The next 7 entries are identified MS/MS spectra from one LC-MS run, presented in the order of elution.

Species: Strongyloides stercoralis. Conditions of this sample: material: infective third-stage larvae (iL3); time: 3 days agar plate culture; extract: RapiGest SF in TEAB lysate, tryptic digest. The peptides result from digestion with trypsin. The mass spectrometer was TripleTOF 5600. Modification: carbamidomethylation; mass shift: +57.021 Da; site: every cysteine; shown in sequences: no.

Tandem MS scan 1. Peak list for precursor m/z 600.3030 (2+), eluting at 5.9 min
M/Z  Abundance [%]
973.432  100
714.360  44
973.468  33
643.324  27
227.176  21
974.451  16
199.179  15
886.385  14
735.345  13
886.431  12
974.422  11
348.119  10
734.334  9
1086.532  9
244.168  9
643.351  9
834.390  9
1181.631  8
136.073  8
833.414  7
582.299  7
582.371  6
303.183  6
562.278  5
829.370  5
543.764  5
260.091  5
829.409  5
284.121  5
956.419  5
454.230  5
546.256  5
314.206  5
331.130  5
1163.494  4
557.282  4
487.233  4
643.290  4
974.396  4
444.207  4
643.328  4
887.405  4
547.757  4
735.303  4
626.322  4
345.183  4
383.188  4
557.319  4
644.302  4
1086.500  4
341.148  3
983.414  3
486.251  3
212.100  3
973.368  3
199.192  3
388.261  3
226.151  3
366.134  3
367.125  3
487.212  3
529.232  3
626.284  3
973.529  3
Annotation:
y2 +QR 303.183
y4 +NE 546.256
y5 +P 643.324
y6 +A 714.360
y7 +D 829.370
y8 +G 886.385
y9 +S 973.432
y9²⁺ 487.212
y10 +L 1086.532
y10²⁺ 543.764
b2 +IL 227.176
b3 +S 314.206
b5 +GD 486.251
y4-NH3 529.232
y5-NH3 626.284
y9-NH3 956.419
a2 199.179
PNE internal 341.148
Candidate: ILSGDAPNEQR
Conf.: confident
Next best: nothing close
Modifications: none
Elemental formula: C49H82N16O19
Calculated mass: 1198.5942 Da
Precursor mass error: -2.3 ppm
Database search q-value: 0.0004
From protein: MARVEL domain-containing protein (A0A0K0EJ57)
Observed mass: 1198.591 Da

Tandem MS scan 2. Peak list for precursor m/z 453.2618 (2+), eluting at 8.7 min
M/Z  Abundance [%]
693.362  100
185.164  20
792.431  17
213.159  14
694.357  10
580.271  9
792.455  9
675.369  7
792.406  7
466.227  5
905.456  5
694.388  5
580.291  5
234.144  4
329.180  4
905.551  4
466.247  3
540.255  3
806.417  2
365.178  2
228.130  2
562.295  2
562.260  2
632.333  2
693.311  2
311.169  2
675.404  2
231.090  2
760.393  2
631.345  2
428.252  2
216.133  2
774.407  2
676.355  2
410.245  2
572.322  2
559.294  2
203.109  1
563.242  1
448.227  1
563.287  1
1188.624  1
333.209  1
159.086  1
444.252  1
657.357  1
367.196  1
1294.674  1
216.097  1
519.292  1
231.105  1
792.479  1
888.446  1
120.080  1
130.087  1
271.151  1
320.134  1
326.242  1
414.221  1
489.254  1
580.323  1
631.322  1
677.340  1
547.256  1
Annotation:
y2 +SK 234.144
y3 +M 365.178
y4 +T 466.227
y5 +N 580.271
y6 +L 693.362
y7 +V 792.431
b2 +IV 213.159
b3 +L 326.242
y1-NH3 130.087
y2-H2O 216.133
y4-H2O 448.227
y5-H2O 562.260
y5-NH3 563.242
y7-H2O 774.407
a2 185.164
precursor-H2O²⁺ 444.252
NT internal 216.097
LNT-H2O internal 311.169
LNT internal 329.180
VLNT internal 428.252
Candidate: IVLNTMSK
Conf.: confident
Next best: nothing close
Modifications: none
Elemental formula: C39H72N10O12S
Calculated mass: 904.5052 Da
Precursor mass error: +4.3 ppm
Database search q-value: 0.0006
Observed mass: 904.509 Da

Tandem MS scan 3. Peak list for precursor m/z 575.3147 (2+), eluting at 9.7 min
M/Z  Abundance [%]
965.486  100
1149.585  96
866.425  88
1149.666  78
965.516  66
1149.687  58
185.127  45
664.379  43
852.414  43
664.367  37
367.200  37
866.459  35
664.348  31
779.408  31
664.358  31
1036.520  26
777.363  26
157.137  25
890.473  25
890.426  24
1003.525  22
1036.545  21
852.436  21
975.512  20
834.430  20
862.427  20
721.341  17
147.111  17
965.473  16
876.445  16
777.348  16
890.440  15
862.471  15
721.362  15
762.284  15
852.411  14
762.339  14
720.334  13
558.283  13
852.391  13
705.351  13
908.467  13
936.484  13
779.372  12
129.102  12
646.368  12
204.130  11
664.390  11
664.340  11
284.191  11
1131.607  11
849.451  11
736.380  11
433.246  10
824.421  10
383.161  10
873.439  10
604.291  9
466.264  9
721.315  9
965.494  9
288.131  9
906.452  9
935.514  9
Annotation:
y1 +K 147.111
y3 +YG 367.200
y4 +V 466.264
y6 +PT 664.367
y7 +D 779.408
y8 +S 866.425
y9 +V 965.494
y10 +A 1036.520
b2 +LA 185.127
b3 +V 284.191
b10 1003.525
y1-H2O 129.102
y6-H2O 646.368
a10 975.512
Candidate: LAVSDPTVYGK
Conf.: confident
Next best: nothing close
Modifications: none
Elemental formula: C52H84N12O17
Calculated mass: 1148.6077 Da
Precursor mass error: +6.2 ppm
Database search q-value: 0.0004
From protein: NADH dehydrogenase [ubiquinone] 1 alpha subcomplex subunit 9, mitochondrial (A0A0K0ENL1)
Observed mass: 1148.615 Da

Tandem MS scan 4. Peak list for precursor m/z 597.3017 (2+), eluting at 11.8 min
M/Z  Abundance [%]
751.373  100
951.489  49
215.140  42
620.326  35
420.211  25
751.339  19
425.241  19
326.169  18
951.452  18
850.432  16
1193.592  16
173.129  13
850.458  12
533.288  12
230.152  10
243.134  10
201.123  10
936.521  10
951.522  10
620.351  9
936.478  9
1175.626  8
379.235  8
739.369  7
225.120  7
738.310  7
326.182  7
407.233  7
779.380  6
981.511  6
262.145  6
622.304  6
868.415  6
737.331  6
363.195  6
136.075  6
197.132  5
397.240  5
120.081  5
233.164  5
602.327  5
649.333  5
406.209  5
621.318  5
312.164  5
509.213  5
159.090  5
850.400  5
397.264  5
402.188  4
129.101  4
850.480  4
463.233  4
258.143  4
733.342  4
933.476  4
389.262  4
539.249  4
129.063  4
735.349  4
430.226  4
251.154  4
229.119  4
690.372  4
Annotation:
y2 +DK 262.145
y4 +GT 420.211
y5 +L 533.288
y6 +S 620.326
y7 +M 751.373
y8 +V 850.432
y9 +T 951.489
b2 +EI 243.134
y5-H2O²⁺ 258.143
y7-H2O 733.342
y9-H2O 933.476
b2-H2O 225.120
b3-H2O 326.169
b4-H2O 425.241
a2 215.140
TV-CO internal 173.129
TV internal 201.123
Candidate: EITVMSLGTDK
Conf.: probable
Next best: nothing close
Modifications: none
Elemental formula: C50H88N12O19S
Calculated mass: 1192.6009 Da
Precursor mass error: -10.1 ppm
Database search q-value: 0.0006
From protein: Electron transfer flavoprotein subunit beta (A0A0K0E0Z0)
Observed mass: 1192.589 Da

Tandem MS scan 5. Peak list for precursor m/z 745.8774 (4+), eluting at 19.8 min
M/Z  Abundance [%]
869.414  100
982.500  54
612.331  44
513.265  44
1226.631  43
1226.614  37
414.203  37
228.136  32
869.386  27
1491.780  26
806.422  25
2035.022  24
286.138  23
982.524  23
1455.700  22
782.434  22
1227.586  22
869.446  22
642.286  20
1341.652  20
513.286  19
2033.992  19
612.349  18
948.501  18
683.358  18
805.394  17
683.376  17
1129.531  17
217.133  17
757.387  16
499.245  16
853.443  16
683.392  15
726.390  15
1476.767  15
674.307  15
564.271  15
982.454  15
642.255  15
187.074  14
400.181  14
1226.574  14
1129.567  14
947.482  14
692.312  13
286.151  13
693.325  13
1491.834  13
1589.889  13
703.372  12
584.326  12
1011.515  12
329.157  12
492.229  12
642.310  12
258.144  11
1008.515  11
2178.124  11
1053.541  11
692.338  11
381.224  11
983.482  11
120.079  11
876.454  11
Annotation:
y4 492.229
y6 +EA 692.312
y7 +L 805.394
y9 +AA 947.482
b11²⁺ 703.372
b12 +A 1476.767
b13 +L 1589.889
b17 2033.992
y6-H2O 674.307
y11-H2O 1129.531
y22-NH3²⁺ 1226.574
b3-H2O 381.224
b17-H2O²⁺ 1008.515
Candidate: RLEIEKEELQHALDEAEAALEAEESK
Conf.: probable
Next best: nothing close
Modifications: none
Elemental formula: C126H206N34O49
Calculated mass: 2979.4673 Da
Precursor mass error: +4.4 ppm
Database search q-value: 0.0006
Observed mass: 2979.480 Da

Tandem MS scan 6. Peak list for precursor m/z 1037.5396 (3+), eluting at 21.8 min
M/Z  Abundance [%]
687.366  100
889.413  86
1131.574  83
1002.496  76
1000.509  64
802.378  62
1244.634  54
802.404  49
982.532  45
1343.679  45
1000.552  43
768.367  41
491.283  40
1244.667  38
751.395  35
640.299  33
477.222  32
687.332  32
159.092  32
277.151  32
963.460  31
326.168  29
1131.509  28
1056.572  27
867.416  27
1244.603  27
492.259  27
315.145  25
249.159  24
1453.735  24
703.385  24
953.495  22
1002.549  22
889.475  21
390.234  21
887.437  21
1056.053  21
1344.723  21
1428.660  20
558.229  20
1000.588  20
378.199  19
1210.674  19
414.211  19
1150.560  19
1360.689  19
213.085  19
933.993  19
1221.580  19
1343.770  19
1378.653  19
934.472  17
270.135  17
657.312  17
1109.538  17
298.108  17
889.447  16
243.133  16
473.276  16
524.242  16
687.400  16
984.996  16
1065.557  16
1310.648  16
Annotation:
y4 477.222
y6 +PI 687.366
y7 +D 802.404
y8 +S 889.413
y9 +I 1002.496
y10 +E 1131.574
y11 +I 1244.634
y12 +V 1343.679
y18²⁺ 1056.053
y23²⁺ 1310.648
b2 +LY 277.151
b3 +L 390.234
b4 +T 491.283
b8 887.437
b9 +L 1000.552
b11 +PL 1210.674
b13 +DQ 1453.735
b4-H2O 473.276
b9-H2O 982.532
a2 249.159
PD internal 213.085
IE internal 243.133
QW internal 315.145
PLD internal 326.168
YLT internal 378.199
WQV internal 414.211
DQWQ internal 558.229
PLDQW internal 640.299
immonium W 159.092
Candidate: LYLTPDPSLPLDQWQVIEISDPISNEK
Conf.: confident
Next best: nothing close
Modifications: none
Elemental formula: C142H220N32O46
Calculated mass: 3109.5859 Da
Precursor mass error: +3.5 ppm
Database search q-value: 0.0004
Observed mass: 3109.597 Da

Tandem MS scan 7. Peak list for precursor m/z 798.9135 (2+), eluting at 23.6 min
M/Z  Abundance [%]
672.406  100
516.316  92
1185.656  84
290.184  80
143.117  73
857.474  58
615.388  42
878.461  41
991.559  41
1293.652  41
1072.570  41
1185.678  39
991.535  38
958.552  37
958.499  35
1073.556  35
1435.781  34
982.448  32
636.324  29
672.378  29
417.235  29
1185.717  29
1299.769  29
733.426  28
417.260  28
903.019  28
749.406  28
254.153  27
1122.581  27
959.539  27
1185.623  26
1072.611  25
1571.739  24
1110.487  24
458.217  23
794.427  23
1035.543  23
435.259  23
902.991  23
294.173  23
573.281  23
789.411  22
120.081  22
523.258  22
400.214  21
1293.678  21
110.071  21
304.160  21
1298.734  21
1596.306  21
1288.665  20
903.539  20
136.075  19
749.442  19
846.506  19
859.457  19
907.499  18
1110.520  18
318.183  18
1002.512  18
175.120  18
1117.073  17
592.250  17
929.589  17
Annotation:
y4 523.258
y5 +L 636.324
y6 +L 749.406
y7 +E 878.461
y8 +L 991.535
y9 +M 1122.581
y11 +GN 1293.652
b3 +FGV 304.160
immonium F 120.081
Candidate: FGVGNMLELLNDFK
Conf.: probable
Next best: nothing close
Modifications: none
Elemental formula: C73H113N17O21S
Calculated mass: 1595.8018 Da
Precursor mass error: +6.7 ppm
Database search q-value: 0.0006
From protein: Cytochrome P450 (A0A0K0DY13)
Observed mass: 1595.812 Da